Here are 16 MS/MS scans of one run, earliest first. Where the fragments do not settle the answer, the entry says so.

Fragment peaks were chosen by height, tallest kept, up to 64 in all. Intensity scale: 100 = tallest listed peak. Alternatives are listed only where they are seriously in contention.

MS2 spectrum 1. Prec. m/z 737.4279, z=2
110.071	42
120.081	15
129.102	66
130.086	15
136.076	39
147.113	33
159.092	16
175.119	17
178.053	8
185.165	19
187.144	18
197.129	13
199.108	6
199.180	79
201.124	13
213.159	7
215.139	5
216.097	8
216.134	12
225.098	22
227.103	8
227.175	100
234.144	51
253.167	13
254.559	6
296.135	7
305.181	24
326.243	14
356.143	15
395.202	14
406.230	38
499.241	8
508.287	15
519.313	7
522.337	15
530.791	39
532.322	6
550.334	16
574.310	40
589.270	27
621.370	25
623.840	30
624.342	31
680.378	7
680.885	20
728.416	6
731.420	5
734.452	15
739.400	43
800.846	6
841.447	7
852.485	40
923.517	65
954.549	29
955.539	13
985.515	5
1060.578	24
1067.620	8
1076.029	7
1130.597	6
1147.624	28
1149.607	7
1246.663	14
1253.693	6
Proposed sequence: ILVSHALGYITASK selected as M+1
Chance of being right: 0.99
Cleavages seen: 12 of 13
Fragment assignments:
imm. H	110.071
y1-H2O	129.102
y1-NH3	130.086
imm. Y	136.076
y1	147.113
internal LV-CO	185.165
internal IT-CO	187.144
internal IT-H2O	197.129
a2	199.180
internal LV	213.159
internal IT	215.139
y2-H2O	216.134
internal SH	225.098
b2	227.175
y2	234.144
internal SHA	296.135
y3	305.181
b3	326.243
internal VSHA	395.202
y4	406.230
y5	519.313
a5	522.337
y10^2	530.791
b5-H2O	532.322
b5	550.334
y11^2	574.310
b6	621.370
y12^2	623.840
y12^2 iso1	624.342
y13^2	680.378
y13^2 iso1	680.885
precursor-NH3^2	728.416
b7	734.452
y7	739.400
y8	852.485
y9	923.517
b9	954.549
y10	1060.578
b10	1067.620
y11-NH3	1130.597
y11	1147.624
y12	1246.663

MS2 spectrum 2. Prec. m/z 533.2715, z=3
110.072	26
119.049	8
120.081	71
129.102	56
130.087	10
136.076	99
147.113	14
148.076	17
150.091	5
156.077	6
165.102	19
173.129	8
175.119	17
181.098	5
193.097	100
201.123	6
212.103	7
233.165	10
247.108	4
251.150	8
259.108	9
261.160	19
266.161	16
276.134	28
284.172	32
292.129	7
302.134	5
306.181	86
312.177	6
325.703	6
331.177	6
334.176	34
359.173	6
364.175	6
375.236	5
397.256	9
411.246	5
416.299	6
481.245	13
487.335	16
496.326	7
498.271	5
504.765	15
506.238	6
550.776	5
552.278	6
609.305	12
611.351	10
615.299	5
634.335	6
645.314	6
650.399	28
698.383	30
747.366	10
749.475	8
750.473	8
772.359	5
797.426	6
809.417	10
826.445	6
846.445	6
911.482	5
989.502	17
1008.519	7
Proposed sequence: [+57.0215]-YIFQYQSDVIHK
Chance of being right: 0.75
Fragment assignments:
imm. H	110.072
imm. F	120.081
y1-H2O	129.102
y1-NH3	130.087
imm. Y	136.076
y1	147.113
a1	193.097
internal IF-CO	233.165
internal IH	251.150
internal IF	261.160
y2-H2O	266.161
internal FQ	276.134
y2	284.172
internal QY	292.129
internal SDV	302.134
y5^2	306.181
b2	334.176
y3	397.256
b3	481.245
y4	496.326
y9-NH3^2	550.776
internal IFQY	552.278
b4	609.305
y5	611.351
y6	698.383
b5	772.359
y7-NH3	809.417
y7	826.445
y8	989.502

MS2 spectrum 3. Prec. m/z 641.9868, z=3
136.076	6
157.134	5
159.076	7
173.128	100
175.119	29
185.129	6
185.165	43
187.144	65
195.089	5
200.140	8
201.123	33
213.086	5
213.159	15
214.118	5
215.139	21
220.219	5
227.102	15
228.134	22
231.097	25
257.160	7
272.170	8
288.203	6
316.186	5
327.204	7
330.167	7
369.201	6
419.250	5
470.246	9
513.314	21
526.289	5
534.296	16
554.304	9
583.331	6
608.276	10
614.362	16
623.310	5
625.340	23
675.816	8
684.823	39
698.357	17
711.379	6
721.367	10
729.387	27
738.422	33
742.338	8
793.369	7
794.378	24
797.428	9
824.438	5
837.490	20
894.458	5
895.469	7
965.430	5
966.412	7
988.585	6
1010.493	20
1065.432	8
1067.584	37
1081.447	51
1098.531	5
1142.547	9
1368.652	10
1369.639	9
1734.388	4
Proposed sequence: IVNLDPETEDVDLTHGR selected as M+1
Chance of being right: 0.99
Cleavages seen: 11 of 16
Fragment assignments:
y1	175.119
a2	185.165
b2	213.159
b3	327.204
internal DLT	330.167
y3	369.201
y4	470.246
y5	583.331
y12-H2O^2	675.816
y12^2	684.823
y6	698.357
y13^2	742.338
y7	797.428
y10	1142.547
y12	1368.652

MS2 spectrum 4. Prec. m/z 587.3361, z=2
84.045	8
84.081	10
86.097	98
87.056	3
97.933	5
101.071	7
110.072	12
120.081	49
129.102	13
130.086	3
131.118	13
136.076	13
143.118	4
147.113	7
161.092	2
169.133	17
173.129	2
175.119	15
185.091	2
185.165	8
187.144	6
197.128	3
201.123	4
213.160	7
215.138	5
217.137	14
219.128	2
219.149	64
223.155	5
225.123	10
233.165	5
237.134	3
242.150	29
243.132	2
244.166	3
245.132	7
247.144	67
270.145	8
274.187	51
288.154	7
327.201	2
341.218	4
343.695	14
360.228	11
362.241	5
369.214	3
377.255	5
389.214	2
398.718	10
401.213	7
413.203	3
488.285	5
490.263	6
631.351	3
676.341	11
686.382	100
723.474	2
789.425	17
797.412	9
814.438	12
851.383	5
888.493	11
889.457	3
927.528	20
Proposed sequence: FVLQPVTDVR
Chance of being right: 0.99
Cleavages seen: 7 of 9
Fragment assignments:
imm. Q-NH3	84.045
imm. L/I	86.097
imm. Q	101.071
imm. F	120.081
internal PV-CO	169.133
internal VT-CO	173.129
y1	175.119
internal VL-CO	185.165
internal PV	197.128
internal VT	201.123
internal VL	213.160
a2	219.149
internal LQ	242.150
b2	247.144
y2	274.187
internal VLQ	341.218
y6^2	343.695
b3	360.228
y3	389.214
y7-H2O^2	398.718
internal PVTD	413.203
b4	488.285
y4	490.263
y6	686.382
y7-NH3	797.412
y7	814.438
y8	927.528

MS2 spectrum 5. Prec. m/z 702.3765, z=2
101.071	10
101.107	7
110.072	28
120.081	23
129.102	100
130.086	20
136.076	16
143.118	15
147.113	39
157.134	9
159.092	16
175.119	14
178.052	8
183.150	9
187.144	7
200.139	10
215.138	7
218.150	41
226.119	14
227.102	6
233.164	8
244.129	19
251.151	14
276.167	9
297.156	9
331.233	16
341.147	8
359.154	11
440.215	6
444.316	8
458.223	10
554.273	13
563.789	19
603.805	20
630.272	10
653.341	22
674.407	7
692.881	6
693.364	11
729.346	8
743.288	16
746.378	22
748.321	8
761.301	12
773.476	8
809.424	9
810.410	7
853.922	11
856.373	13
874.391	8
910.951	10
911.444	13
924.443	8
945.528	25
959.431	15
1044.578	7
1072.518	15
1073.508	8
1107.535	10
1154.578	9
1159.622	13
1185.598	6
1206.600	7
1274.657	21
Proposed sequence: KDDVGDVTELLAK selected as M+1
Chance of being right: 0.99
Cleavages seen: 10 of 12
Fragment assignments:
a1	101.107
y1-H2O	129.102
y1-NH3	130.086
y1	147.113
y2-H2O	200.139
y2	218.150
b2-H2O	226.119
b2-NH3	227.102
b2	244.129
y3	331.233
b3-H2O	341.147
b3	359.154
b4-H2O	440.215
y4	444.316
b4	458.223
b6	630.272
y6	674.407
precursor-NH3^2	693.364
b7	729.346
y7	773.476
y9	945.528
b9	959.431
y10	1044.578
b10	1072.518
y11	1159.622
b11	1185.598
y12	1274.657

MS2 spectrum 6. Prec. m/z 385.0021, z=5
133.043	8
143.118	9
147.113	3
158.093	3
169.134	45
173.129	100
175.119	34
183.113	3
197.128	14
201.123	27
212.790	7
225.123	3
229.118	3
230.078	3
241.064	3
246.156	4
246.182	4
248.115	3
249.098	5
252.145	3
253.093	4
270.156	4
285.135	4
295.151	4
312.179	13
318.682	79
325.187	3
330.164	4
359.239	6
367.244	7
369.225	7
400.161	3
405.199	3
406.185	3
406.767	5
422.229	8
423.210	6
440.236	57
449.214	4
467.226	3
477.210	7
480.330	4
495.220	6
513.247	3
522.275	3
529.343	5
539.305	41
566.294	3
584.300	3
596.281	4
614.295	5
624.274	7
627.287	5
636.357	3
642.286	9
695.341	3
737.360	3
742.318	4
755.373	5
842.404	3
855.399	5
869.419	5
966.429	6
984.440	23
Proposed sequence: TVELDHFLNDVPVQHR selected as M+2
Chance of being right: 0.98
Cleavages seen: 9 of 15
Fragment assignments:
y1-NH3	158.093
internal VP-CO	169.134
a2	173.129
y1	175.119
b2-H2O	183.113
internal VP	197.128
b2	201.123
y5^3	212.790
internal VE	229.118
internal ND	230.078
internal DH	253.093
y4^2	270.156
internal HF	285.135
y2-NH3	295.151
y2	312.179
y5^2	318.682
internal PVQ	325.187
b3	330.164
internal DHF	400.161
y3-NH3	423.210
y3	440.236
internal ELDH	495.220
internal LDHF	513.247
y4-NH3	522.275
y4	539.305
y5	636.357
b6	695.341
b7	842.404

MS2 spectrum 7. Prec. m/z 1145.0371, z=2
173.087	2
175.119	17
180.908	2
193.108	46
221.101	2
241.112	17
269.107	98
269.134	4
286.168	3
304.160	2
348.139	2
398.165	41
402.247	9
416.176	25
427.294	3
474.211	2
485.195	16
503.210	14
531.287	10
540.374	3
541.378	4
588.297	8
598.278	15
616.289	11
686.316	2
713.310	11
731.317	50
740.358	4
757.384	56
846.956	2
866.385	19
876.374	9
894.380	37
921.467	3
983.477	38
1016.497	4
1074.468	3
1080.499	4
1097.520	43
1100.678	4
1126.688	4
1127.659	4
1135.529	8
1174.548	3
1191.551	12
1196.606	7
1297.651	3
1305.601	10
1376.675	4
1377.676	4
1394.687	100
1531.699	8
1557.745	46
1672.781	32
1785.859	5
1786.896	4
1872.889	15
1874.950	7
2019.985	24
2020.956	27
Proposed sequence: HMFSIDYPTVNPEPEENLR selected as M+1
Chance of being right: 0.99
Cleavages seen: 14 of 18
Fragment assignments:
y1	175.119
a2	241.112
b2	269.107
b3-H2O	398.165
y3	402.247
b3	416.176
b4-H2O	485.195
b4	503.210
y4	531.287
a5	588.297
b5-H2O	598.278
b5	616.289
b6-H2O	713.310
b6	731.317
y6-NH3	740.358
y6	757.384
a7	866.385
b7-H2O	876.374
b7	894.380
y8	983.477
b9-H2O	1074.468
y9-NH3	1080.499
y9	1097.520
precursor-H2O^2	1135.529
b10	1191.551
y10	1196.606
y11	1297.651
b11	1305.601
y12-H2O	1376.675
y12-NH3	1377.676
y12	1394.687
b13	1531.699
y13	1557.745
y14	1672.781
y15	1785.859
y16	1872.889
y17	2019.985

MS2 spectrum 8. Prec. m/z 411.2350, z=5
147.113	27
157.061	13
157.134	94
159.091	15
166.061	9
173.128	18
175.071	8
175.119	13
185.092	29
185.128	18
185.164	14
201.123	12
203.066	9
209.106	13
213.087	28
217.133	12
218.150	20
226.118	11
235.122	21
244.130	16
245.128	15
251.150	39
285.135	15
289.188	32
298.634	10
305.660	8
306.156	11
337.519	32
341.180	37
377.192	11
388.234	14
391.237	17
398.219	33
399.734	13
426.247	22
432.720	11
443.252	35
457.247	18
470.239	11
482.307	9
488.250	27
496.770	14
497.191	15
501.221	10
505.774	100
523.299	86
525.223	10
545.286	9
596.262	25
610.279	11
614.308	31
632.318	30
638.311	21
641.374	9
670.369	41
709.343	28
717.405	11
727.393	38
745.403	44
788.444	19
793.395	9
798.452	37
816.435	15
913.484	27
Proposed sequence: AILHFFSIIPDKFPHAAK
Chance of being right: 0.75
Fragment assignments:
y1	147.113
a2	157.134
internal PD-CO	185.092
b2	185.128
y2-NH3	201.123
internal PD	213.087
internal FP-CO	217.133
y2	218.150
internal DK	244.130
internal FP	245.128
internal LH	251.150
internal HF	285.135
y3	289.188
internal PHA	306.156
y9^3	337.519
internal PDK	341.180
internal PHAA	377.192
internal LHF	398.219
y7^2	399.734
y4	426.247
y8^2	457.247
internal PDKF	488.250
y9-H2O^2	496.770
y9^2	505.774
y5	523.299
internal LHFF	545.286
y6	670.369
y13-NH3^2	727.393
a7	788.444
y7	798.452
b7	816.435
y8	913.484

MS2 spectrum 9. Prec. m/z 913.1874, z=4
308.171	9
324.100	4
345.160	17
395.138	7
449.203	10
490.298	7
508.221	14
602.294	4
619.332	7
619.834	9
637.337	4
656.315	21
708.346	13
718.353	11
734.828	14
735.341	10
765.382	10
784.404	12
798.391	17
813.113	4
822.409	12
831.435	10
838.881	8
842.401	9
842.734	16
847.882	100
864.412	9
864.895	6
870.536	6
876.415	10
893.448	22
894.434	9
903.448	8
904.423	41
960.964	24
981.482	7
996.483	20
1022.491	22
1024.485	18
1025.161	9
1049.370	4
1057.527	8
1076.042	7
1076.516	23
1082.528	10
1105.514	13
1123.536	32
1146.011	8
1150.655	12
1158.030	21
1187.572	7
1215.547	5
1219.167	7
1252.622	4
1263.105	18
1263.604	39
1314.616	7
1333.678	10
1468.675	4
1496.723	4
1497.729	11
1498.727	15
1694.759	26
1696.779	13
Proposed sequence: GHLTIDQGAETPIYC[+57.0215]ALLPEGC[+57.0215]GHSGEFFSQKK selected as M+2
Chance of being right: 0.99
Cleavages seen: 16 of 32
Fragment assignments:
b3	308.171
internal YC[+57.0215]	324.100
internal C[+57.0215]AL	345.160
internal YC[+57.0215]A	395.138
y4	490.298
internal IYC[+57.0215]A	508.221
b12-NH3^2	602.294
b6	637.337
internal PIYC[+57.0215]AL	718.353
y13^2	734.828
b7	765.382
b8	822.409
y15-H2O^2	838.881
y22^3	842.401
y22^3 iso1	842.734
y15^2	847.882
b16^2	864.412
b9-NH3	876.415
b9	893.448
y16^2	904.423
y17^2	960.964
y18^2	996.483
b10	1022.491
y9	1057.527
b11-H2O	1105.514
b11	1123.536
y20^2	1158.030
y22^2	1263.105
y22^2 iso1	1263.604
b13	1333.678
y13	1468.675
b14	1496.723
b14 iso1	1497.729
b14 iso2	1498.727
y15	1694.759

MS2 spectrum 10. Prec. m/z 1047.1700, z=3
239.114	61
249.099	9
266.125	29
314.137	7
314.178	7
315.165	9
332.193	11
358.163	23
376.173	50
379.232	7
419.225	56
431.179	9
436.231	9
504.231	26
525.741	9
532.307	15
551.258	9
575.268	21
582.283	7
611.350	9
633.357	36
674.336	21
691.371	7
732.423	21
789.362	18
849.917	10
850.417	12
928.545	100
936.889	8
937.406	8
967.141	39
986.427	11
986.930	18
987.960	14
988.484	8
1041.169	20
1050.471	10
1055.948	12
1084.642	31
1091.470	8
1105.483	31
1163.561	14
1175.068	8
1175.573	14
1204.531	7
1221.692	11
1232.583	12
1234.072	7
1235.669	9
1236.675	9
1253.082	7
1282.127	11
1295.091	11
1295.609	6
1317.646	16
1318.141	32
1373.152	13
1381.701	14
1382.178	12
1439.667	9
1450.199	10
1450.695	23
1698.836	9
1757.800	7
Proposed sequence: THHQAVDFNIFEGMEC[+57.0215]HGVPVVTISQGK selected as M+2
Chance of being right: 0.99
Cleavages seen: 19 of 27
Fragment assignments:
b2	239.114
internal HQ	266.125
y3-NH3	315.165
y3	332.193
b3-H2O	358.163
b3	376.173
y4	419.225
internal HQAV	436.231
b4	504.231
b9^2	525.741
y5	532.307
b5	575.268
b10^2	582.283
y12^2	611.350
y6	633.357
b6	674.336
y13^2	691.371
y7	732.423
b7	789.362
y16^2	849.917
y16^2 iso1	850.417
y9	928.545
b9	1050.471
b18^2	1055.948
y11	1084.642
b19^2	1105.483
b10	1163.561
y21^2	1175.068
y21^2 iso1	1175.573
y12	1221.692
y22^2	1232.583
b22^2	1253.082
y23^2	1282.127
b23-NH3^2	1295.091
y24^2	1317.646
y24^2 iso1	1318.141
y25-NH3^2	1373.152
b12	1439.667
y26^2	1450.199
y26^2 iso1	1450.695
y16	1698.836

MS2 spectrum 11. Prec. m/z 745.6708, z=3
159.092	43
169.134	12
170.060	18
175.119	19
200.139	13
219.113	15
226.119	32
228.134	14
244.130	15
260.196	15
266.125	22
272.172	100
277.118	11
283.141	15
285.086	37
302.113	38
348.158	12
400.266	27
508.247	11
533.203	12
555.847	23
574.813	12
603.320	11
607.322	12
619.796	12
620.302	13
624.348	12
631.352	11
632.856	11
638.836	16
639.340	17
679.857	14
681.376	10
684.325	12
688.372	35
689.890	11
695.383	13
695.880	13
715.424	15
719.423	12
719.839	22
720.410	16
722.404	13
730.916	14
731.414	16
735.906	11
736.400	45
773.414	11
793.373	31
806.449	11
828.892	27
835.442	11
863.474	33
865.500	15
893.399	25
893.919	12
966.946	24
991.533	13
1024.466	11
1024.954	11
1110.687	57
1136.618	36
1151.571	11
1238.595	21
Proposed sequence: WDFEAFAESC[+57.0215]QGSYGVKPR selected as M+1
Chance of being right: 0.99
Cleavages seen: 15 of 18
Fragment assignments:
imm. W	159.092
y1	175.119
y2	272.172
b2	302.113
internal FEA	348.158
y3	400.266
y11^2	619.796
y11^2 iso1	620.302
y12^2	684.325
y6	719.423
y13^2	719.839
y14^2	793.373
y7	806.449
y15^2	828.892
y8	863.474
y17^2	966.946
y9	991.533
y18^2	1024.466
y10	1151.571
y11	1238.595

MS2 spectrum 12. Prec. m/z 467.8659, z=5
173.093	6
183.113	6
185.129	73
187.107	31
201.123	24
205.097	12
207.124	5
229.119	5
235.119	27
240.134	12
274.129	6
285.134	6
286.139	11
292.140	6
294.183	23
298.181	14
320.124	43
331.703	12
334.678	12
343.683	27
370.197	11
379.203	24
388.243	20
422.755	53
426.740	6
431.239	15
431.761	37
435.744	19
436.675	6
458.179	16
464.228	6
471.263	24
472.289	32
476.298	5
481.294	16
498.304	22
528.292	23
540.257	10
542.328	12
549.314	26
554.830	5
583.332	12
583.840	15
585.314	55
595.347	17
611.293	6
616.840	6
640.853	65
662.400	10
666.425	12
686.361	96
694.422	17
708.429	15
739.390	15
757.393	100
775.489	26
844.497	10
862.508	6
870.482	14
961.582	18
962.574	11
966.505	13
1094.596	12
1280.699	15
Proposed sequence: SVKPHILSVFGDIALATGPHFK selected as M+1
Chance of being right: 0.99
Cleavages seen: 17 of 21
Fragment assignments:
internal AT	173.093
internal LS-H2O	183.113
internal IA	185.129
b2	187.107
internal LS	201.123
internal FG	205.097
internal PH-CO	207.124
internal DI	229.119
internal PH	235.119
internal HF	285.134
internal GDI	286.139
internal GPH	292.140
y2	294.183
internal FGD	320.124
b6^2	331.703
y6-H2O^2	334.678
y6^2	343.683
y7-H2O^2	370.197
y7^2	379.203
b7^2	388.243
b8-H2O^2	422.755
y8-H2O^2	426.740
y3	431.239
b8^2	431.761
y8^2	435.744
y9^2	471.263
b9-H2O^2	472.289
internal KPHI	476.298
b9^2	481.294
y4	528.292
b5	549.314
b10^2	554.830
y5	585.314
b12^2	640.853
b6	662.400
y6	686.361
y7-H2O	739.390
y7	757.393
b7	775.489
b8-H2O	844.497
b8	862.508
y8	870.482
b9	961.582
b21^2	1094.596
b12	1280.699

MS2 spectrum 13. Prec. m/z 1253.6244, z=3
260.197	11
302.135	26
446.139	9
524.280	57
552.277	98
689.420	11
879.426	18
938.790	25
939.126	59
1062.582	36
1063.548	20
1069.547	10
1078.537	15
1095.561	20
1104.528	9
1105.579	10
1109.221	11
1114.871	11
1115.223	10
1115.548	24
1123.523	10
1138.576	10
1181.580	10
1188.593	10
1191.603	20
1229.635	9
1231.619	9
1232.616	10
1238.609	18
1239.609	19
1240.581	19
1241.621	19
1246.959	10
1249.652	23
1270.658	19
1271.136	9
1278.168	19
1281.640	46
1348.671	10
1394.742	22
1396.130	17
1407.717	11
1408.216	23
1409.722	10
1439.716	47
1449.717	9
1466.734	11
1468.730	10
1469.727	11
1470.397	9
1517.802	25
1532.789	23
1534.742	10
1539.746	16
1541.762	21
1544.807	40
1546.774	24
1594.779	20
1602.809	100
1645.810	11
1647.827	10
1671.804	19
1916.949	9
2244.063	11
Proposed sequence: SVDIHPTEPWMLASLYN[+0.9840]GNVHIWNYESQTLIK selected as M+2
Chance of being right: 0.70
Also possible: SVDIHPTEPWMLASLYNGN[+0.9840]VHIWNYESQTLIK selected as M+2 (confidence 0.20)
Fragment assignments for the leading candidate:
y2	260.197
b3	302.135
a5	524.280
b5	552.277
y6	689.420
b8	879.426
y9-NH3	1078.537
y9	1095.561
b20-H2O^2	1104.528
y21^2	1232.616
b22^2	1238.609
precursor-H2O^3	1246.959
y10	1281.640
y11	1394.742
y24^2	1439.716
b26^2	1534.742
y27-NH3^2	1594.779
y28^2	1671.804
y16	1916.949

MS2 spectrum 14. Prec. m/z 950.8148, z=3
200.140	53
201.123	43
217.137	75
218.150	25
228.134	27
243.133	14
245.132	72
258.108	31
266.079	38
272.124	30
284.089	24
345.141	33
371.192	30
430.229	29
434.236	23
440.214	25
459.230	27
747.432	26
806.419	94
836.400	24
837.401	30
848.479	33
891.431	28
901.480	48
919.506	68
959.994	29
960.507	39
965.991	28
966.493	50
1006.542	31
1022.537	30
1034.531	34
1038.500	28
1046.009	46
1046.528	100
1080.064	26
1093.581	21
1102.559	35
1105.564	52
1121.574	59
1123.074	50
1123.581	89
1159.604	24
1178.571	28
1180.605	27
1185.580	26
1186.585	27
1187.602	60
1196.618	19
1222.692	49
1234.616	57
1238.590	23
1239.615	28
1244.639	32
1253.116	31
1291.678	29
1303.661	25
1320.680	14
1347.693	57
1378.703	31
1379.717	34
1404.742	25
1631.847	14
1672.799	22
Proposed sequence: STSSLESNLEGLANVLEADLPNYKER selected as M+1
Chance of being right: 0.85
Cleavages seen: 12 of 25
Fragment assignments:
b3-H2O	258.108
b4-H2O	345.141
internal EGLA	371.192
internal DLPN	440.214
y6	806.419
y16^2	901.480
y7	919.506
y17^2	965.991
y17^2 iso1	966.493
y18^2	1022.537
y8	1034.531
y9	1105.564
y20^2	1123.074
y20^2 iso1	1123.581
y21^2	1187.602
y10	1234.616
y11	1347.693
y14	1631.847

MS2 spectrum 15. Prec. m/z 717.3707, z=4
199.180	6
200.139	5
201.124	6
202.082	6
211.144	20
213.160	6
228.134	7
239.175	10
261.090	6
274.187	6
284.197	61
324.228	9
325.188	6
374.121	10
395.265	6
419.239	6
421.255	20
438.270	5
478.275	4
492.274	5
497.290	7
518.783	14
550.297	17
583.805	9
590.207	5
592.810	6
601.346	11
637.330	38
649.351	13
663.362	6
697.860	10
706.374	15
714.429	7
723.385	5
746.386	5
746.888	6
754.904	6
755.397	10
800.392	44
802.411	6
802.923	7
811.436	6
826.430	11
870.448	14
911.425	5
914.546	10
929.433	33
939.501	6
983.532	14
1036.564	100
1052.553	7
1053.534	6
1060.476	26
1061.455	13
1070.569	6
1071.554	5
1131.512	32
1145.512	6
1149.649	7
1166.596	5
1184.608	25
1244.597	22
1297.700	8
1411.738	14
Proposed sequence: IVFHPEFLSNINPLLAMEYSEFVR selected as M+1
Chance of being right: 0.99
Cleavages seen: 19 of 23
Fragment assignments:
internal NI-CO	200.139
internal LS	201.124
internal SN	202.082
internal PL	211.144
b2	213.160
internal NI	228.134
internal ME	261.090
y2	274.187
internal PLL	324.228
internal INP	325.188
internal PLLA	395.265
y3	421.255
internal INPL	438.270
b8^2	492.274
b4	497.290
y4	550.297
b10-H2O^2	583.805
b10^2	592.810
y5	637.330
b11^2	649.351
b12-NH3^2	697.860
b12^2	706.374
b6	723.385
b13-NH3^2	746.386
b13-NH3^2 iso1	746.888
b13^2	754.904
y6	800.392
b14-NH3^2	802.923
b14^2	811.436
b7	870.448
y7-H2O	911.425
y7	929.433
b8	983.532
b9-H2O	1052.553
y8	1060.476
b9	1070.569
y9	1131.512
b10-H2O	1166.596
b10	1184.608
y10	1244.597
b11	1297.700
b12	1411.738

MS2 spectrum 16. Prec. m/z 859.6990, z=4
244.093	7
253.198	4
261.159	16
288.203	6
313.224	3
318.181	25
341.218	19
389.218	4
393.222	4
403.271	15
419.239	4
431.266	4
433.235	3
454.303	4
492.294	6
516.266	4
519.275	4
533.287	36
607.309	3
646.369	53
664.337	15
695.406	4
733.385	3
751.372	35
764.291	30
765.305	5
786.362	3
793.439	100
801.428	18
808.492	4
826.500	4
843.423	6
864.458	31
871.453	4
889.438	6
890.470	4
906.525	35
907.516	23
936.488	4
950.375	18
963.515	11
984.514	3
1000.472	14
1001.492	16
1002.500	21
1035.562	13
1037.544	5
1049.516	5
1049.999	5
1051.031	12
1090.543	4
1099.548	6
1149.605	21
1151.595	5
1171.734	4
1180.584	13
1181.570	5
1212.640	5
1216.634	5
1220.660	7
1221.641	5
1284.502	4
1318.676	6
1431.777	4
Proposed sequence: LFGIAGDTNISGDQQQKLDVLANELFINMLR selected as M+2
Chance of being right: 0.99
Cleavages seen: 15 of 30
Fragment assignments:
internal DQ	244.093
b2	261.159
y2	288.203
b3	318.181
internal FGIA	389.218
a4	403.271
y3	419.239
b4	431.266
y4-NH3	516.266
y4	533.287
y5	646.369
y6	793.439
b9	889.438
y7	906.525
b10-H2O	984.514
b19^2	1001.492
y8	1035.562
b20^2	1051.031
y9	1149.605
y21^2	1216.634

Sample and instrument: Sample organism: Nematostella vectensis. Proteolysis: trypsin. Spectra from Q Exactive, fragmentation method HCD.